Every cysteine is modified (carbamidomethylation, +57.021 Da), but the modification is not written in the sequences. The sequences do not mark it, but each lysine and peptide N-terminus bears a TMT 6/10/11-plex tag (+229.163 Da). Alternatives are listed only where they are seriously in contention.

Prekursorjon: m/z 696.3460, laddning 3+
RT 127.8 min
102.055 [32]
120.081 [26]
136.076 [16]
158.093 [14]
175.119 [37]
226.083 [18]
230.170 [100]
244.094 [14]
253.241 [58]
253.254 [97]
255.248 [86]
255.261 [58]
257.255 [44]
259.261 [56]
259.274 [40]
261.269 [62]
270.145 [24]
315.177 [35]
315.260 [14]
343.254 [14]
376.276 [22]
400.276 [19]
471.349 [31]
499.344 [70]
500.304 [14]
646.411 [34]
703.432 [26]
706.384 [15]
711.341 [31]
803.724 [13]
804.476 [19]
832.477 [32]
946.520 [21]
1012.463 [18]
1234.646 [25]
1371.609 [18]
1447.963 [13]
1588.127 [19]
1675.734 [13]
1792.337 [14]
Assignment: IGVFGENEATEGSSFTGR (99%)
Modifications: only the fixed ones; Chemical formula: C87[13C]4H140N23[15N]O32; Calculated monoisotopic mass: 2086.0170 Da; Explained intensity: 44%; Bond coverage: 10 of 17; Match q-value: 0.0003; Precursor neutral mass: 2086.016 Da
Assignments: 230.170: intact tag, 499.344: b3, 175.119: y1, 315.177: y3-H2O, 646.411: b4, 102.055: E immonium, 832.477: b6, 471.349: a3, 711.341: y7, 703.432: b5, 120.081: F immonium, 946.520: b7, 400.276: b2, 804.476: a6, 1012.463: y10, 315.260: a1, 158.093: y1-NH3, 343.254: b1

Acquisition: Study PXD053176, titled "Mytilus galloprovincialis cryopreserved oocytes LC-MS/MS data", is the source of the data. The sample was prepared from Mytilus galloprovincialis. The proteins had been digested by trypsin. Recorded on LTQ Orbitrap Elite.